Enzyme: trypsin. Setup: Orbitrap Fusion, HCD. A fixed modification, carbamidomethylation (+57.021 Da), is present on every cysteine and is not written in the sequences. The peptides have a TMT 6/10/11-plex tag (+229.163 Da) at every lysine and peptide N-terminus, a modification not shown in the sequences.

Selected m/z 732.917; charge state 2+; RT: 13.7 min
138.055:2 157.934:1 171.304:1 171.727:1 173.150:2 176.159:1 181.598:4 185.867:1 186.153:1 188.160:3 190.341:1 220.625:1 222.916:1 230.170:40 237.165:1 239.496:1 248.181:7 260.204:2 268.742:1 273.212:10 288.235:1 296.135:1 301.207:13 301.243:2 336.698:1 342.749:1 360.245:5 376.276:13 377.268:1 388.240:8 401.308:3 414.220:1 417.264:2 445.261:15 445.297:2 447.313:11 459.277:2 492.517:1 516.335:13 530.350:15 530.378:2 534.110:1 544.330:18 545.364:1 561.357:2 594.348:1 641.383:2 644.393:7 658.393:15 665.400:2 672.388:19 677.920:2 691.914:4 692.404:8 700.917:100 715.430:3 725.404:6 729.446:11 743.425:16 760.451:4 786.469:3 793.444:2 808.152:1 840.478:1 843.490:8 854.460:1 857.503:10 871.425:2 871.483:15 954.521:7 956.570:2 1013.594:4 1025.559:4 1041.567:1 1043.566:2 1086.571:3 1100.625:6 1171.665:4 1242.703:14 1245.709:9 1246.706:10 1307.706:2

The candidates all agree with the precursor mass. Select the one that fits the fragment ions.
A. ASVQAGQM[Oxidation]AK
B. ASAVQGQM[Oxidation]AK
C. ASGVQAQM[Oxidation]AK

C, that is, ASGVQAQM[Oxidation]AK.

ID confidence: very strong, 99%
Explained peaks: 230.170: tag ion; 273.212: a1; 301.207: b1; 360.245: a2; 376.276: y1; 388.240: b2; 417.264: a3; 445.261: b3; 447.313: y2; 516.335: a4; 530.350: y3-CH4SO; 544.330: b4; 594.348: y3; 644.393: a5; 672.388: b5; 700.917: parent-CH4SO++; 715.430: a6; 729.446: y5-CH4SO; 743.425: b6; 793.444: y5; 843.490: a7; 854.460: b7-NH3; 857.503: y6-CH4SO; 871.483: b7; 954.521: b8-CH4SO; 956.570: y7-CH4SO; 1013.594: y8-CH4SO; 1025.559: b9-CH4SO; 1100.625: y9-CH4SO